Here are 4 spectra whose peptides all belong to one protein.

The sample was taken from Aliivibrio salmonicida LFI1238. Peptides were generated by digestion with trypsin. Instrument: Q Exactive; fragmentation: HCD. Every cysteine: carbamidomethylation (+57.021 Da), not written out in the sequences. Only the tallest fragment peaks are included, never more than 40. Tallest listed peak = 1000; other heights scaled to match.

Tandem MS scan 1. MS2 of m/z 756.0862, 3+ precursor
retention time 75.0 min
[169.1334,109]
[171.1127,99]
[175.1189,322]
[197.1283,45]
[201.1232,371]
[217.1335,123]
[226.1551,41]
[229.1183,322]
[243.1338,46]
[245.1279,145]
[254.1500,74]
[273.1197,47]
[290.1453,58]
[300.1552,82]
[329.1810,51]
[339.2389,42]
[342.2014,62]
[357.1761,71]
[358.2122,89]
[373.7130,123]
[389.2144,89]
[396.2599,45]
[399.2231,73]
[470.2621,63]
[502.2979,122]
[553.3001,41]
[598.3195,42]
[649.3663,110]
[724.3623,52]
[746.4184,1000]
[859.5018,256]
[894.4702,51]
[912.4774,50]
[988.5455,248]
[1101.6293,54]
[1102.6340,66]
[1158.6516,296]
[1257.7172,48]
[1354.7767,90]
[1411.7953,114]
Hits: {"DLIGAGAGSLGPVGLELPFIVDR": "very high, 99%"}
Annotation:
m/z 175.1189: y1
m/z 290.1453: y2
m/z 389.2144: y3
m/z 502.2979: y4
m/z 649.3663: y5
m/z 746.4184: y6
m/z 373.7130: y6++
m/z 859.5018: y7
m/z 988.5455: y8
m/z 1101.6293: y9
m/z 1158.6516: y10
m/z 1257.7172: y11
m/z 1354.7767: y12
m/z 1411.7953: y13
m/z 229.1183: b2
m/z 342.2014: b3
m/z 399.2231: b4
m/z 470.2621: b5
m/z 598.3195: b7
m/z 912.4774: b11
m/z 273.1197: y2-NH3
m/z 724.3623: b9-H2O
m/z 894.4702: b11-H2O
m/z 201.1232: a2
m/z 169.1334: PV-CO internal
m/z 171.1127: IG internal
m/z 197.1283: PV internal
m/z 217.1335: PF-CO internal
m/z 243.1338: LE internal
m/z 245.1279: PF internal
m/z 254.1500: GPV internal
m/z 300.1552: GLE internal
m/z 329.1810: AGSL internal
m/z 358.2122: LPF internal
m/z 1102.6340: y9 isotope

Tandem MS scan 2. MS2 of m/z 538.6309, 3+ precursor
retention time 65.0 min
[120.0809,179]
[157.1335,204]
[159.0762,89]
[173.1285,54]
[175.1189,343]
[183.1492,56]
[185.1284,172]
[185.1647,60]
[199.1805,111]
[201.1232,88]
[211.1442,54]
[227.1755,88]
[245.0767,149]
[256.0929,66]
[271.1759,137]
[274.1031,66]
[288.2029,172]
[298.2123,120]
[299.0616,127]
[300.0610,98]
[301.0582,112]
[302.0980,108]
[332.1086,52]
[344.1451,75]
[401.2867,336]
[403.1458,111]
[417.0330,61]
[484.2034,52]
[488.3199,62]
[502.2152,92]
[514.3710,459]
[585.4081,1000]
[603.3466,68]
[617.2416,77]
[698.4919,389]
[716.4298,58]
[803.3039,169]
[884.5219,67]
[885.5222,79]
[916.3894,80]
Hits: {"ASDEVDADIIALIIR": "very high, 99%"}
Annotation:
m/z 175.1189: y1
m/z 288.2029: y2
m/z 401.2867: y3
m/z 514.3710: y4
m/z 585.4081: y5
m/z 698.4919: y6
m/z 159.0762: b2
m/z 274.1031: b3
m/z 403.1458: b4
m/z 502.2152: b5
m/z 617.2416: b6
m/z 803.3039: b8
m/z 916.3894: b9
m/z 271.1759: y2-NH3
m/z 256.0929: b3-H2O
m/z 484.2034: b5-H2O
m/z 199.1805: II-CO internal
m/z 227.1755: II internal
m/z 245.0767: DE internal
m/z 298.2123: IIA internal
m/z 302.0980: DAD internal
m/z 332.1086: SDE internal
m/z 344.1451: DEV internal
Probably co-isolated: AIANPLFPALDSLLR/3 at m/z 537.65, with b2 185.1284, y4 488.3199, y5 603.3466, y6 716.4298, y8 884.5219

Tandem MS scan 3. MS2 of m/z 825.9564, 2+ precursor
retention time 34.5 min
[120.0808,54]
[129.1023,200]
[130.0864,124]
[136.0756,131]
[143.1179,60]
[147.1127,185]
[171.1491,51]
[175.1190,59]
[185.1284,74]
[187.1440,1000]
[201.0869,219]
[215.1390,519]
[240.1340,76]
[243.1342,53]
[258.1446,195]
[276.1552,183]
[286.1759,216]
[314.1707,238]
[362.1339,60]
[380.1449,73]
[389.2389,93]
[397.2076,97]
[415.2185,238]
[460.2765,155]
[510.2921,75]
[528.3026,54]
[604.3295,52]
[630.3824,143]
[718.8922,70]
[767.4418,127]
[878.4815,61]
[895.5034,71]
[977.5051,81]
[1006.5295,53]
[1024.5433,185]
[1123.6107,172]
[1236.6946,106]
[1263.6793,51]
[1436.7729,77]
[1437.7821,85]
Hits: {"TIAELVEQHGIAIEK": "very high, 99%"}
Annotation:
m/z 147.1127: y1
m/z 276.1552: y2
m/z 389.2389: y3
m/z 460.2765: y4
m/z 630.3824: y6
m/z 767.4418: y7
m/z 895.5034: y8
m/z 1024.5433: y9
m/z 1123.6107: y10
m/z 1236.6946: y11
m/z 1436.7729: y13
m/z 718.8922: y13++
m/z 215.1390: b2
m/z 286.1759: b3
m/z 415.2185: b4
m/z 528.3026: b5
m/z 129.1023: y1-H2O
m/z 130.0864: y1-NH3
m/z 258.1446: y2-H2O
m/z 1006.5295: y9-H2O
m/z 397.2076: b4-H2O
m/z 510.2921: b5-H2O
m/z 187.1440: a2
m/z 185.1284: IA internal
m/z 201.0869: AE internal
m/z 243.1342: EL internal
m/z 314.1707: IAE internal
m/z 1437.7821: y13 isotope

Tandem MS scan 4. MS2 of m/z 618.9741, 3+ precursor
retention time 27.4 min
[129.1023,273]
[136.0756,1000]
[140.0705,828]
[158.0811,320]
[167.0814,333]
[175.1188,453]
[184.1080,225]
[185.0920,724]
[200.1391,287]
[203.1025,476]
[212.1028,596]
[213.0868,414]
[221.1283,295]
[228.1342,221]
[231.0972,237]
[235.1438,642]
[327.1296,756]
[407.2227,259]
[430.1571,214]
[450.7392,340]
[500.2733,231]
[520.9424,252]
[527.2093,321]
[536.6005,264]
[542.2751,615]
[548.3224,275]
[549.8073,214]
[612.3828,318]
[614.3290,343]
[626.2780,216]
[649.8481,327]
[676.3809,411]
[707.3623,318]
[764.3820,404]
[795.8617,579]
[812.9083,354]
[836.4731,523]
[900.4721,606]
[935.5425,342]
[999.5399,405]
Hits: {"ETPNDAEVVSHQLM[Oxidation]LR": "very high, 99%"}
Annotation:
m/z 175.1188: y1
m/z 548.3224: y4
m/z 676.3809: y5
m/z 407.2227: y6++
m/z 900.4721: y7
m/z 450.7392: y7++
m/z 999.5399: y8
m/z 500.2733: y8++
m/z 549.8073: y9++
m/z 614.3290: y10++
m/z 649.8481: y11++
m/z 707.3623: y12++
m/z 764.3820: y13++
m/z 812.9083: y14++
m/z 542.2751: y14+++
m/z 231.0972: b2
m/z 612.3828: y5-CH4SO
m/z 836.4731: y7-CH4SO
m/z 935.5425: y8-CH4SO
m/z 213.0868: b2-H2O
m/z 203.1025: a2
m/z 327.1296: PND internal
m/z 430.1571: NDAE internal
m/z 527.2093: PNDAE internal
m/z 626.2780: PNDAEV internal

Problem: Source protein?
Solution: Proline--tRNA ligase (proS, B6EHZ8).

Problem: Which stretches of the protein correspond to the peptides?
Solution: ETPNDAEVVSHQLMLR (13-28), TIAELVEQHGIAIEK (262-276), ASDEVDADIIALIIR (285-299), DLIGAGAGSLGPVGLELPFIVDR (329-351).

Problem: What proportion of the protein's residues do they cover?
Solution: 69 of 571 residues, which is 12%.